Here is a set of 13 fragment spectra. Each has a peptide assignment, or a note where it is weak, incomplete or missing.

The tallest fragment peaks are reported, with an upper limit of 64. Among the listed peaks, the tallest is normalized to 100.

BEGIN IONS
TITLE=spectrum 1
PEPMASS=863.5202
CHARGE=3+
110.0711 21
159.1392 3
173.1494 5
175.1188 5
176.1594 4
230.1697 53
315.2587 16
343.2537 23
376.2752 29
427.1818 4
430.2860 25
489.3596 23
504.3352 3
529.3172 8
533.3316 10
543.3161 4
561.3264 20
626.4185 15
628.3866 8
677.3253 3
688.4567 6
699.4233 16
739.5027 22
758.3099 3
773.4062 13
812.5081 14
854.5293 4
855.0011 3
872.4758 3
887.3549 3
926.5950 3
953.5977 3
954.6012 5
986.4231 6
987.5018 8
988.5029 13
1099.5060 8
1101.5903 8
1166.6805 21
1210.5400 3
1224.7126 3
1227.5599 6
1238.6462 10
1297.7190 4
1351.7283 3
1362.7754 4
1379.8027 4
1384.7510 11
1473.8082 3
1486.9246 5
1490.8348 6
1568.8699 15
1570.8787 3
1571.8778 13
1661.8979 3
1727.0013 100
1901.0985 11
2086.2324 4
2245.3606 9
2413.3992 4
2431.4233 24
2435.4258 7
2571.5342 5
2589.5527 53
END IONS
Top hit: [TMT6plex]-DAK[TMT6plex]NK[TMT6plex]LEGLEDALQK[TMT6plex]
Posterior probability: 90%
Peak annotations: 230.1697 (cleaved tag), 376.2752 (y1), 504.3352 (y2), 688.4567 (y4), 1486.9246 (b7), 1901.0985 (b11)

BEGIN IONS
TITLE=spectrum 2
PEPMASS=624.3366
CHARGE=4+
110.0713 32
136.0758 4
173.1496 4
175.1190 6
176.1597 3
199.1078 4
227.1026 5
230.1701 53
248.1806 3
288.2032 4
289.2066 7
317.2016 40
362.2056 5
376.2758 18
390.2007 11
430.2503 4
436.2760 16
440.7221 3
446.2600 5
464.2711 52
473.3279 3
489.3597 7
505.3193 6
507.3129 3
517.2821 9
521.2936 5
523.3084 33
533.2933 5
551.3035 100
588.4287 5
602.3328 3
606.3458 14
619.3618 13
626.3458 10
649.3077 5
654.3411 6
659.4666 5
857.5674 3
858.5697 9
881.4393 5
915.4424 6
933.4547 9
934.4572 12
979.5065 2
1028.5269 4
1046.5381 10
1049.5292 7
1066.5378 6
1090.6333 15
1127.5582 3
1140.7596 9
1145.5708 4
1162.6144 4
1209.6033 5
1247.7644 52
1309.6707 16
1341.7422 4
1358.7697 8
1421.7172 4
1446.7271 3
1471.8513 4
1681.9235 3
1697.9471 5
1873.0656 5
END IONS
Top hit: [Acetyl]-AVPETRPNHTIYINNLNEK[TMT6plex]
Posterior probability: 90%
Peak annotations: 110.0713 (immonium H), 136.0758 (immonium Y), 230.1701 (cleaved tag), 376.2758 (y1), 505.3193 (y2), 602.3328 (y3-NH3), 619.3618 (y3), 1127.5582 (b10-H2O), 1145.5708 (b10), 1421.7172 (b12)

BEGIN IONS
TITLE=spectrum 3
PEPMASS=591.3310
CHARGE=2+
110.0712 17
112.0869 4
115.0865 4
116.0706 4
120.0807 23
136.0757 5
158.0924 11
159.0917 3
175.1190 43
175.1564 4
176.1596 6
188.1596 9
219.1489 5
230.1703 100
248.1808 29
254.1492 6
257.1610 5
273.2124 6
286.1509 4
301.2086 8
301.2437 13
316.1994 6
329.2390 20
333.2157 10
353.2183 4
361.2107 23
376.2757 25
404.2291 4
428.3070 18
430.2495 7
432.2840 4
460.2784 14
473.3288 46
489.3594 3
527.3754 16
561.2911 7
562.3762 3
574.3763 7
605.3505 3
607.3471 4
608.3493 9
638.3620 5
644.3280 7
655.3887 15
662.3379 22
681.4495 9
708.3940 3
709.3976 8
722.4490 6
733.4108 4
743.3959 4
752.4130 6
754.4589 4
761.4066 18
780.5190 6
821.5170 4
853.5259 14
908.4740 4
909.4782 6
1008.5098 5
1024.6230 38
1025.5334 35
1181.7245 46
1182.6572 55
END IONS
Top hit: [TMT6plex]-AEMTVFVR
Posterior probability: 99%
Peak annotations: 112.0869 (immonium R-NH3), 120.0807 (immonium F), 158.0924 (y1-NH3), 175.1190 (y1), 230.1703 (cleaved tag), 257.1610 (y2-NH3), 273.2124 (a1), 301.2086 (b1), 404.2291 (y3-NH3), 430.2495 (b2), 561.2911 (b3), 644.3280 (b4-H2O), 662.3379 (b4), 733.4108 (a5), 743.3959 (b5-H2O), 752.4130 (y6), 761.4066 (b5), 908.4740 (b6)

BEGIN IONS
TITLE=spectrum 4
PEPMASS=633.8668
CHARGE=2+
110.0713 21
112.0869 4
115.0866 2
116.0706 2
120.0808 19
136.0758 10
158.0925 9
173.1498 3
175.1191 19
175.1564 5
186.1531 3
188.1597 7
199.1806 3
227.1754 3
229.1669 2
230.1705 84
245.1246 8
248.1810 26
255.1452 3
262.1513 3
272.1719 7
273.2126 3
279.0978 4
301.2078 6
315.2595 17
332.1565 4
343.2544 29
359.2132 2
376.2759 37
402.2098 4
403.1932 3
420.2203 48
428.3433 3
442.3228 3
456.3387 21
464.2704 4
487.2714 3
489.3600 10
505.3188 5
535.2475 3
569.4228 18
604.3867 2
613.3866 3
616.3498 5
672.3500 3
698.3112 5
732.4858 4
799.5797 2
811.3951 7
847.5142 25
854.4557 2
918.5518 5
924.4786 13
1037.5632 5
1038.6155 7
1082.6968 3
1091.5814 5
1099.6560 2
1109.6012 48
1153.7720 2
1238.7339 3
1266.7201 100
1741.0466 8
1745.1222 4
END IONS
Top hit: [TMT6plex]-LLIYDASSR
Posterior probability: 99%
Peak annotations: 112.0869 (immonium R-NH3), 136.0758 (immonium Y), 158.0925 (y1-NH3), 175.1191 (y1), 230.1705 (cleaved tag), 245.1246 (y2-NH3), 262.1513 (y2), 315.2595 (a1), 332.1565 (y3-NH3), 343.2544 (b1), 402.2098 (y4-H2O), 403.1932 (y4-NH3), 420.2203 (y4), 428.3433 (a2), 456.3387 (b2), 535.2475 (y5), 569.4228 (b3), 698.3112 (y6), 732.4858 (b4), 811.3951 (y7), 847.5142 (b5), 918.5518 (b6), 924.4786 (y8), 1266.7201 (precursor)

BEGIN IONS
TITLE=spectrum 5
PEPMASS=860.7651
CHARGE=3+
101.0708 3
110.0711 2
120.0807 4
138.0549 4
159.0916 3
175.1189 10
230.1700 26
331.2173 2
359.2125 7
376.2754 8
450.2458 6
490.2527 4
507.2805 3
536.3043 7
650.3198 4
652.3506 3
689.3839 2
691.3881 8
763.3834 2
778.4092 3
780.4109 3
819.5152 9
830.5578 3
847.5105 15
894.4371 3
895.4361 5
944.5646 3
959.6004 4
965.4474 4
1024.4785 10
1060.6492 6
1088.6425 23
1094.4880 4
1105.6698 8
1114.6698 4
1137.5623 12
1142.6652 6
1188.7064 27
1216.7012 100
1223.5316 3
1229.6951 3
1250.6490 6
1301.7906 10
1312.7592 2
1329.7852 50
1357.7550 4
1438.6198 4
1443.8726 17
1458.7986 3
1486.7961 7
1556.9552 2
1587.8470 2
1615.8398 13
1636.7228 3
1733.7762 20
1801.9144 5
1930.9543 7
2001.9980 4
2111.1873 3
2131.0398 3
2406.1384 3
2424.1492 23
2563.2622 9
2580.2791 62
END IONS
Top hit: [TMT6plex]-EMK[TMT6plex]PPTSQEEWEAEFQR
Posterior probability: 99%
Peak annotations: 101.0708 (immonium Q), 120.0807 (immonium F), 159.0916 (immonium W), 175.1189 (y1), 230.1700 (cleaved tag), 331.2173 (a1), 359.2125 (b1), 450.2458 (y3), 490.2527 (b2), 650.3198 (y5), 819.5152 (a3), 847.5105 (b3), 944.5646 (b4), 965.4474 (y7), 1094.4880 (y8), 1114.6698 (a6), 1142.6652 (b6), 1223.5316 (y9), 1229.6951 (b7), 1357.7550 (b8), 1438.6198 (y11), 1458.7986 (a9), 1486.7961 (b9), 1587.8470 (a10), 1615.8398 (b10), 1636.7228 (y13), 1733.7762 (y14), 1801.9144 (b11), 1930.9543 (b12), 2001.9980 (b13), 2131.0398 (b14), 2580.2791 (precursor)

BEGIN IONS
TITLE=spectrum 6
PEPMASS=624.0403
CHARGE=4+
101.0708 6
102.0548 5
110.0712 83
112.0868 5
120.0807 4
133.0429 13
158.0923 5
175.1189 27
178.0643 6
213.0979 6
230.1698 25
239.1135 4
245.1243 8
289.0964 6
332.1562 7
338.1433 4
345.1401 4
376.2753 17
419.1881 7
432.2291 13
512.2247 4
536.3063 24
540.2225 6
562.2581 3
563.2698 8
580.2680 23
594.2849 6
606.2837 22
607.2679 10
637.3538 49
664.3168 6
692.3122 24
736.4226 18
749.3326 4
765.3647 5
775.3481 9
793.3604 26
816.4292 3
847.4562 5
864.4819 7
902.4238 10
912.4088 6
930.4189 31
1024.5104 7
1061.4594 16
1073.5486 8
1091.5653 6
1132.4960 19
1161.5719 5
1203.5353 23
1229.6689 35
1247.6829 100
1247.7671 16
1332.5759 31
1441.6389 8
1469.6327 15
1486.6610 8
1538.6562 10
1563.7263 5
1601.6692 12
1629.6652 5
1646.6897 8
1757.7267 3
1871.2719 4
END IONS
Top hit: [TMT6plex]-SDMETHMAAEHC[Carbamidomethyl]QVTC[Carbamidomethyl]K[TMT6plex]
Posterior probability: 99%
Peak annotations: 101.0708 (immonium Q), 102.0548 (immonium E), 110.0712 (immonium H), 133.0429 (immonium C(cam)), 230.1698 (cleaved tag), 239.1135 (internal-TH), 289.0964 (internal-C[Carbamidomethyl]Q), 338.1433 (internal-AEH), 376.2753 (y1), 432.2291 (b2), 536.3063 (y2), 563.2698 (b3), 637.3538 (y3), 664.3168 (a4), 692.3122 (b4), 736.4226 (y4), 765.3647 (a5), 775.3481 (b5-H2O), 793.3604 (b5), 847.4562 (y5-NH3), 864.4819 (y5), 902.4238 (a6), 912.4088 (b6-H2O), 930.4189 (b6), 1024.5104 (y6), 1061.4594 (b7), 1132.4960 (b8), 1161.5719 (y7), 1203.5353 (b9), 1332.5759 (b10), 1441.6389 (a11), 1469.6327 (b11), 1563.7263 (y11), 1601.6692 (a12), 1629.6652 (b12), 1757.7267 (b13)

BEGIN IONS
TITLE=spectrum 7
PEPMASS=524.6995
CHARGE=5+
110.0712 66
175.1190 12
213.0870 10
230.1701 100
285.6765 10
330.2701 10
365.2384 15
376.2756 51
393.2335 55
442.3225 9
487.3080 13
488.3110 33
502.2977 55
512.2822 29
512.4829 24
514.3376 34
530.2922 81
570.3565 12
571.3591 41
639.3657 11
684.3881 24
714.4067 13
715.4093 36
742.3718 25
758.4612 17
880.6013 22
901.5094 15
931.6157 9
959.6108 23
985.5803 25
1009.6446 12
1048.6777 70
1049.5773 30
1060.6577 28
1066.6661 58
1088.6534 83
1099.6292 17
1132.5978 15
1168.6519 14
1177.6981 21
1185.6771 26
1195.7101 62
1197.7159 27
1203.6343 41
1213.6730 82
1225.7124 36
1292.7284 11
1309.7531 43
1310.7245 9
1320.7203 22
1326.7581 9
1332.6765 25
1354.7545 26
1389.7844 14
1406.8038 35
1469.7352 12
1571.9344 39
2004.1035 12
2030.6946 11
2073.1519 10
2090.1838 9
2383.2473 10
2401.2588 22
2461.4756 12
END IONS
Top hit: [TMT6plex]-YHPDK[TMT6plex]NPNEGEK[TMT6plex]FK[TMT6plex]
Posterior probability: 99%
Peak annotations: 110.0712 (immonium H), 213.0870 (internal-PD), 230.1701 (cleaved tag), 365.2384 (a1), 376.2756 (y1), 393.2335 (b1), 487.3080 (internal-EK[TMT6plex]), 502.2977 (a2), 512.2822 (b2-H2O), 530.2922 (b2), 684.3881 (internal-PDK[TMT6plex]N), 742.3718 (b4), 880.6013 (y3), 1009.6446 (y4), 1066.6661 (y5), 1099.6292 (b5), 1177.6981 (y6-H2O), 1185.6771 (a6), 1195.7101 (y6), 1213.6730 (b6), 1309.7531 (y7), 1310.7245 (b7), 1389.7844 (y8-NH3), 1406.8038 (y8), 2073.1519 (y12-NH3), 2090.1838 (y12)

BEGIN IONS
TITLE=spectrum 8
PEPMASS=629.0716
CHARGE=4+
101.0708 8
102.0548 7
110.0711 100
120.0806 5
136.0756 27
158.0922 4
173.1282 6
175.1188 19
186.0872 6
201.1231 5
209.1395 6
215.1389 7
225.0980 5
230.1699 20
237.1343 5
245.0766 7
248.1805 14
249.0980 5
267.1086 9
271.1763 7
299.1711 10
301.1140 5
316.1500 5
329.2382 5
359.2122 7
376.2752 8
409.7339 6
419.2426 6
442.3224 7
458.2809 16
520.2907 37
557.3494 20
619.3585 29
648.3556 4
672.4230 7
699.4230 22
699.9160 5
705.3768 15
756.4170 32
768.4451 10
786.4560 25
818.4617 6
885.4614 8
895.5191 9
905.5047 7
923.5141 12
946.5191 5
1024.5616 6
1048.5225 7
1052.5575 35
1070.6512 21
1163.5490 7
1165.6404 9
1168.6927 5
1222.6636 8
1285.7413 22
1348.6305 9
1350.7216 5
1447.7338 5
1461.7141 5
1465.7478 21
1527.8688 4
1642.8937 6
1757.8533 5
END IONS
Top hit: [TMT6plex]-EVVAASHELGQDYEHVTMLR
Posterior probability: 99%
Peak annotations: 101.0708 (immonium Q), 102.0548 (immonium E), 110.0711 (immonium H), 136.0756 (immonium Y), 158.0922 (y1-NH3), 173.1282 (internal-VT-CO), 175.1188 (y1), 186.0872 (internal-GQ), 201.1231 (internal-VT), 209.1395 (internal-HV-CO), 225.0980 (internal-SH), 230.1699 (cleaved tag), 237.1343 (internal-HV), 249.0980 (internal-HE-H2O), 267.1086 (internal-HE), 271.1763 (y2-NH3), 299.1711 (internal-LGQ), 301.1140 (internal-GQD), 359.2122 (b1), 419.2426 (y3), 458.2809 (b2), 520.2907 (y4), 557.3494 (b3), 619.3585 (y5), 699.4230 (b5), 756.4170 (y6), 768.4451 (b6-H2O), 786.4560 (b6), 885.4614 (y7), 895.5191 (a7), 905.5047 (b7-H2O), 923.5141 (b7), 1024.5616 (a8), 1048.5225 (y8), 1052.5575 (b8), 1163.5490 (y9), 1165.6404 (b9), 1222.6636 (b10), 1348.6305 (y11), 1350.7216 (b11), 1447.7338 (b12-H2O), 1461.7141 (y12), 1465.7478 (b12), 1757.8533 (b14)

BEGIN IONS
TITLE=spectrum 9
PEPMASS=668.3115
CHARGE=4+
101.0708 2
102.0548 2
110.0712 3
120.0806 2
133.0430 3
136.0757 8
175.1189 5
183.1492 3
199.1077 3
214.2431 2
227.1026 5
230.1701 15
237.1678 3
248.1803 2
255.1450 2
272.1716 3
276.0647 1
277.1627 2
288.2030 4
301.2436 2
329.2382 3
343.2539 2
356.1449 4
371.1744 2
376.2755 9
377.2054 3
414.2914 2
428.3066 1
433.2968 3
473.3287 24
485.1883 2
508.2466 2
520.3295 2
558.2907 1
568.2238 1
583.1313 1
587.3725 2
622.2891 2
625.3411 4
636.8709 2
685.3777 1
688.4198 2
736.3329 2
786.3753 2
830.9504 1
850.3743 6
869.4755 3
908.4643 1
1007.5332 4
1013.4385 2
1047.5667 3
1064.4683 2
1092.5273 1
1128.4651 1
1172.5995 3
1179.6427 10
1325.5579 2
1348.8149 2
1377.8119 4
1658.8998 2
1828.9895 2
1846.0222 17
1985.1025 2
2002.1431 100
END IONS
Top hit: [TMT6plex]-M[Oxidation]MNNNYDC[Carbamidomethyl]PLPEEETNPK[TMT6plex]
Posterior probability: 90%
Alternative assignments: [TMT6plex]-MM[Oxidation]NNNYDC[Carbamidomethyl]PLPEEETNPK[TMT6plex] (prob. 5%)
The fragments leave the site open.
Peak annotations (first sequence): 102.0548 (immonium E), 133.0430 (immonium C(cam)), 136.0757 (immonium Y), 230.1701 (cleaved tag), 237.1678 (y2^2), 356.1449 (internal-PEE), 371.1744 (internal-C[Carbamidomethyl]PL), 376.2755 (y1), 377.2054 (b1), 473.3287 (y2), 485.1883 (internal-PEEE), 508.2466 (b2), 558.2907 (b3-CH4SO), 587.3725 (y3), 622.2891 (b3), 688.4198 (y4), 736.3329 (b4), 786.3753 (b5-CH4SO), 850.3743 (b5), 1013.4385 (b6), 1064.4683 (b7-CH4SO), 1128.4651 (b7), 1172.5995 (y8)

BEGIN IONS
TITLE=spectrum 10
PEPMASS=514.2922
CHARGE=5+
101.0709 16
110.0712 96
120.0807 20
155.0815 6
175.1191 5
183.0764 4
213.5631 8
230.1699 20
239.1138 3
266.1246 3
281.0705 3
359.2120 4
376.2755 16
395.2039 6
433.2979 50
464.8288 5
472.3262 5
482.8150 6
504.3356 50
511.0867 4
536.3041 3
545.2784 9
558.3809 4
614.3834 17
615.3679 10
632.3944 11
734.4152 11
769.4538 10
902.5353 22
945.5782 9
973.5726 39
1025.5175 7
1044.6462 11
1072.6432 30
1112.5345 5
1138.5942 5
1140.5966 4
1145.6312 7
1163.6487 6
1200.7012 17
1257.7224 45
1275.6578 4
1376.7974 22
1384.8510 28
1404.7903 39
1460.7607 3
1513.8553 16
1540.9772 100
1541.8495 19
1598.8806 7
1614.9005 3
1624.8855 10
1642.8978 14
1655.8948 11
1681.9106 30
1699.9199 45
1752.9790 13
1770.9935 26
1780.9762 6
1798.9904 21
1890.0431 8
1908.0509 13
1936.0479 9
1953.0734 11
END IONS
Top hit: [TMT6plex]-EADK[TMT6plex]AVQGFHTGVHQAGK[TMT6plex]
Posterior probability: 99%
Peak annotations: 101.0709 (immonium Q), 110.0712 (immonium H), 120.0807 (immonium F), 230.1699 (cleaved tag), 239.1138 (internal-HT), 266.1246 (internal-HQ), 359.2120 (b1), 376.2755 (y1), 395.2039 (internal-HTGV), 433.2979 (y2), 504.3356 (y3), 545.2784 (b3), 614.3834 (y4-H2O), 615.3679 (y4-NH3), 632.3944 (y4), 769.4538 (y5), 902.5353 (b4), 945.5782 (a5), 973.5726 (b5), 1044.6462 (a6), 1072.6432 (b6), 1145.6312 (y9-H2O), 1163.6487 (y9), 1200.7012 (b7), 1257.7224 (b8), 1376.7974 (a9), 1404.7903 (b9), 1513.8553 (a10), 1541.8495 (b10), 1614.9005 (a11), 1624.8855 (b11-H2O), 1642.8978 (b11), 1681.9106 (b12-H2O), 1699.9199 (b12), 1770.9935 (a13), 1780.9762 (b13-H2O), 1798.9904 (b13), 1908.0509 (a14), 1936.0479 (b14)

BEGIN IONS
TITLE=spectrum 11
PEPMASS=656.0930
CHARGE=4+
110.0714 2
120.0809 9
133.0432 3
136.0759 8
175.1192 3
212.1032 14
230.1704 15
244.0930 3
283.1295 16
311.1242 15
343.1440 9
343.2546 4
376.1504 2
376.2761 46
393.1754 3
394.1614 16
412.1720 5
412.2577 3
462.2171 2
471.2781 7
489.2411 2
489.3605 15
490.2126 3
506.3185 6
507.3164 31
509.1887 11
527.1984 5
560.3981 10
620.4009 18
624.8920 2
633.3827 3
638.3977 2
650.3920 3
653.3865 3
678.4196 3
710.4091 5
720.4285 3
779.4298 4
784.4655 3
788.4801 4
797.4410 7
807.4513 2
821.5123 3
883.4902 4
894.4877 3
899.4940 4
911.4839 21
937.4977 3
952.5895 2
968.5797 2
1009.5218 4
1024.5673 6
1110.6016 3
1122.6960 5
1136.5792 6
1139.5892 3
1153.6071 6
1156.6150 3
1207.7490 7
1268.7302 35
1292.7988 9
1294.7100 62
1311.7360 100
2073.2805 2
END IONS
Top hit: [TMT6plex]-IYFGSNIPNMFVDSSC[Carbamidomethyl]ALK[TMT6plex]
Posterior probability: 99%
Peak annotations: 120.0809 (immonium F), 133.0432 (immonium C(cam)), 136.0759 (immonium Y), 230.1704 (cleaved tag), 343.1440 (internal-PNM), 343.2546 (b1), 376.2761 (y1), 489.3605 (y2), 490.2126 (internal-PNMF), 506.3185 (b2), 560.3981 (y3), 653.3865 (b3), 710.4091 (b4), 720.4285 (y4), 779.4298 (b5-H2O), 797.4410 (b5), 883.4902 (a6), 894.4877 (y6), 911.4839 (b6), 1009.5218 (y7), 1024.5673 (b7)

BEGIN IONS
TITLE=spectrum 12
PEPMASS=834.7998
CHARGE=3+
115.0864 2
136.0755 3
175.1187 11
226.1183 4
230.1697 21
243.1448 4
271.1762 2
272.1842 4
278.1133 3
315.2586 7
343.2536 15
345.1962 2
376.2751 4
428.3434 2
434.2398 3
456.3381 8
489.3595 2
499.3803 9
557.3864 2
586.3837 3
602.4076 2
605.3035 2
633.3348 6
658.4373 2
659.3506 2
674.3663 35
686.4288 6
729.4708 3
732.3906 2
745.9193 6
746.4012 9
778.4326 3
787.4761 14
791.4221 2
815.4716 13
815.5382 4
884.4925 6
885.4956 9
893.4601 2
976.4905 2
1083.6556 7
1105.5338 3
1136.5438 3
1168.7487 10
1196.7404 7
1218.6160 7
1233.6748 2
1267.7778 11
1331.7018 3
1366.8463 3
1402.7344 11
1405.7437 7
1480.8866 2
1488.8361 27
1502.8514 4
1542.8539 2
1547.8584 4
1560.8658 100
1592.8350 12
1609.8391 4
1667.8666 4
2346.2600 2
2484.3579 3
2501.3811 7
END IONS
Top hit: [TMT6plex]-DLK[TMT6plex]PGNLAVNEDC[Carbamidomethyl]ELK[TMT6plex]
Posterior probability: 90%
Peak annotations: 230.1697 (cleaved tag), 345.1962 (b1), 376.2751 (y1), 489.3595 (y2), 778.4326 (y4), 815.5382 (b3), 893.4601 (y5), 1083.6556 (b6), 1136.5438 (y7), 1168.7487 (a7), 1196.7404 (b7), 1267.7778 (b8), 1366.8463 (b9), 1480.8866 (b10)

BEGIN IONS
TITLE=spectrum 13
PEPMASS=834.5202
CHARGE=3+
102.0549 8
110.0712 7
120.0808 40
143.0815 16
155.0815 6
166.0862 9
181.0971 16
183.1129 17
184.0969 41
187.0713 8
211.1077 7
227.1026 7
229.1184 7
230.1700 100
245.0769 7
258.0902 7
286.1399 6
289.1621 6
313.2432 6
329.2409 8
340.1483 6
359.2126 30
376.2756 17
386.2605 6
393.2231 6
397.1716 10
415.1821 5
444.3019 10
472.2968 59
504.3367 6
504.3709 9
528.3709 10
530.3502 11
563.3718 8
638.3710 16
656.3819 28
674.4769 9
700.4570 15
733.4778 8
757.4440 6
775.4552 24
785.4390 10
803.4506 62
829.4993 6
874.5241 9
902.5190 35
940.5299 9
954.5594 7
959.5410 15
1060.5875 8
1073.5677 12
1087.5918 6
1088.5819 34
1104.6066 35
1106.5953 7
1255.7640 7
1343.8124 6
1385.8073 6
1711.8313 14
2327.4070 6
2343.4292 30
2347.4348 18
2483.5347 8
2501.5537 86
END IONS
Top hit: [TMT6plex]-NK[TMT6plex]LAELEEALQK[TMT6plex]AK[TMT6plex]
Posterior probability: 60%
Peak annotations: 102.0549 (immonium E), 230.1700 (cleaved tag), 376.2756 (y1), 1385.8073 (b8), 2501.5537 (precursor)

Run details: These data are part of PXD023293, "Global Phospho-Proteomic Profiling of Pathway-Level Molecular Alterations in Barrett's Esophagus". The biological source of the sample is Homo sapiens. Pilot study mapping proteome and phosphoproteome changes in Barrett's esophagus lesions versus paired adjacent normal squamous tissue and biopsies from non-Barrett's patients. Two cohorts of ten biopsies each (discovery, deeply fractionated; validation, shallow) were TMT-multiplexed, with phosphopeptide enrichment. The peptides result from digestion with trypsin. Spectrometer: Q Exactive HF-X. Peaks come from MaxQuant's processed lists, in which most multiply charged fragments are given as 1+.